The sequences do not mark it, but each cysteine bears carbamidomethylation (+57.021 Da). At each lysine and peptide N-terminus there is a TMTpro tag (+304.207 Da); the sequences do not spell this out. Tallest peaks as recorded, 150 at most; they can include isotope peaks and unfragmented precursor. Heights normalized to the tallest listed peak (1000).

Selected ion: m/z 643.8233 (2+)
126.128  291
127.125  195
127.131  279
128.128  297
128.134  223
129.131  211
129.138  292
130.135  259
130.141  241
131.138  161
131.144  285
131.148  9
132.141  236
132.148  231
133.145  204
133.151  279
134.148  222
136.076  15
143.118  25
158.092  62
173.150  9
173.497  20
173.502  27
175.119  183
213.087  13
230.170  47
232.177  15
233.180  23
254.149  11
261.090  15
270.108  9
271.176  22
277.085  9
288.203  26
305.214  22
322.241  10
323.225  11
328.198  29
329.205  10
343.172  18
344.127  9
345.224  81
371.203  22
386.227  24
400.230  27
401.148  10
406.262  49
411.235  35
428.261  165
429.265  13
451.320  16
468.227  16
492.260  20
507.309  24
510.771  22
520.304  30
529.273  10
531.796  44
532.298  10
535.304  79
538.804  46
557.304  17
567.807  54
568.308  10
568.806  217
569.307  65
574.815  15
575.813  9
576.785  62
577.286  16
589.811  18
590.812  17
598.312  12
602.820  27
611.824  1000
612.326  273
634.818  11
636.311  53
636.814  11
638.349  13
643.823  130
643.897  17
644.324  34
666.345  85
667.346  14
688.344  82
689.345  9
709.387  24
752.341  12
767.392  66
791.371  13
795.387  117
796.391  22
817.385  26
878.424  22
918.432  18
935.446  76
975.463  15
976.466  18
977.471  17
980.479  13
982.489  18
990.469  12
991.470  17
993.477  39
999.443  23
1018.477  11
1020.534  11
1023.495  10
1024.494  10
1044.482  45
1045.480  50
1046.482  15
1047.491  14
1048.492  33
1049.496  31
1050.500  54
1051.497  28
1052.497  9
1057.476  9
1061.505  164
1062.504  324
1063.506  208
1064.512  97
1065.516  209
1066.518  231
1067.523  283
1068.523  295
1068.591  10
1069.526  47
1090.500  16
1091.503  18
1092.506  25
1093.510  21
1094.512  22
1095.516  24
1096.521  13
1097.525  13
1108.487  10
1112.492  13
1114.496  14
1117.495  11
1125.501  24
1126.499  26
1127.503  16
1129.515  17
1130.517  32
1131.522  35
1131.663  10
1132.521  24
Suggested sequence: TEMEM[+15.9949]GLR
Confidence: 99%
Not ruled out: none close
Formula: C46[13C]7H92N12[15N]2O18S2 | Calculated monoisotopic mass: 1285.6331 Da | Backbone bonds with an ion: 7 of 7 | From protein: Hexokinase-1 (Hk1, P05708) | Position in protein: 493-500 | Protein's organism: Rattus norvegicus | Neutral mass: 1285.632 Da
Fragment assignments:
m/z 175.119: y1
m/z 288.203: y2
m/z 345.224: y3
m/z 492.260: y4
m/z 752.341: y6
m/z 406.262: b1
m/z 535.304: b2
m/z 666.345: b3
m/z 795.387: b4
m/z 999.443: b6
m/z 158.092: y1-NH3
m/z 271.176: y2-NH3
m/z 328.198: y3-NH3
m/z 428.261: y4-CH4SO
m/z 557.304: y5-CH4SO
m/z 688.344: y6-CH4SO
m/z 817.385: y7-CH4SO
m/z 878.424: b5-CH4SO
m/z 935.446: b6-CH4SO
m/z 1094.512: b7-H2O
m/z 507.309: a2
m/z 638.349: a3
m/z 767.392: a4
m/z 611.824: parent-CH4SO²⁺
m/z 634.818: parent-H2O²⁺
m/z 643.823: parent²⁺
m/z 305.214: intact tag
m/z 126.128: reporter ion
m/z 127.125: reporter ion
m/z 127.131: reporter ion
m/z 128.128: reporter ion
m/z 128.134: reporter ion
m/z 129.131: reporter ion
m/z 129.138: reporter ion
m/z 130.135: reporter ion
m/z 130.141: reporter ion
m/z 131.138: reporter ion
m/z 131.144: reporter ion
m/z 131.148: reporter ion
m/z 132.141: reporter ion
m/z 132.148: reporter ion
m/z 133.145: reporter ion
m/z 133.151: reporter ion
m/z 134.148: reporter ion
m/z 429.265: y4-CH4SO iso1
m/z 612.326: parent-CH4SO²⁺ iso1
m/z 644.324: parent²⁺ iso1
m/z 667.346: b3 iso1
m/z 689.345: y6-CH4SO iso1
m/z 796.391: b4 iso1
m/z 1095.516: b7-H2O iso1
m/z 1096.521: b7-H2O iso2
m/z 1097.525: b7-H2O iso3

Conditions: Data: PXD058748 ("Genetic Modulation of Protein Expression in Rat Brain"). The sample originates from Rattus norvegicus. Experimental condition: material: whole brain. Peptides were produced with trypsin as the protease. Fragmentation was carried out by HCD, with Orbitrap Fusion as the instrument.